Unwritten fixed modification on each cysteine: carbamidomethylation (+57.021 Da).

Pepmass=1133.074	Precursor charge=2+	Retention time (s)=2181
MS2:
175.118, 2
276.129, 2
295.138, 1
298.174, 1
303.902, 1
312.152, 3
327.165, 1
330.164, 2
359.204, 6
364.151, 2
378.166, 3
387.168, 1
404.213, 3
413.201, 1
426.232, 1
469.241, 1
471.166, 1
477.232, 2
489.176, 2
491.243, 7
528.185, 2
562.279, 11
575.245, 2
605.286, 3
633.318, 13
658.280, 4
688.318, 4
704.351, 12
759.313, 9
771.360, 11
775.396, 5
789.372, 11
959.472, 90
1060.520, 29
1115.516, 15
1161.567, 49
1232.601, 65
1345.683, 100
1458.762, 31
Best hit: LSEFQTTILATTPSAAAASGAEK
Confidence: 0.99
Competing matches: n/a
Molecular formula: C98H161N25O36
Cleavages seen: 15 of 22
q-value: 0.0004
Neutral mass: 2264.133 Da
Order not shown by the fragments: L1-E3, P13-S14, G20-K23
Annotated peaks:
b3-H2O: 312.152
int PSAA: 327.165
b3: 330.164
int SEF: 364.151
y4: 404.213
int PSAAAA: 469.241
b4: 477.232
y5: 491.243
y6: 562.279
b5: 605.286
y7: 633.318
b6-H2O: 688.318
y8: 704.351
y9: 775.396
b7-H2O: 789.372
y11: 959.472
y12: 1060.520
y13: 1161.567
y14: 1232.601
y15: 1345.683
y16: 1458.762

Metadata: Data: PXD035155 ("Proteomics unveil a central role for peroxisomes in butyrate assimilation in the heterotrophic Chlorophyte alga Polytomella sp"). The material is from Polytomella sp. SAG 198.80. The study asks which metabolic pathways let the non-photosynthetic green alga Polytomella sp. assimilate butyrate, a volatile fatty acid found in dark fermentation effluents. Cells were grown on acetate or butyrate at 1 gC/L, sampled in exponential phase and compared by label-free quantitative proteomics, with three biological replicates per carbon source. The sample: strain: SAG 198.80; material: cells; medium: HAP medium with acetate (1 gC/L); time: exponential growth phase. Proteolysis: trypsin. Instrument of acquisition: Q Exactive HF.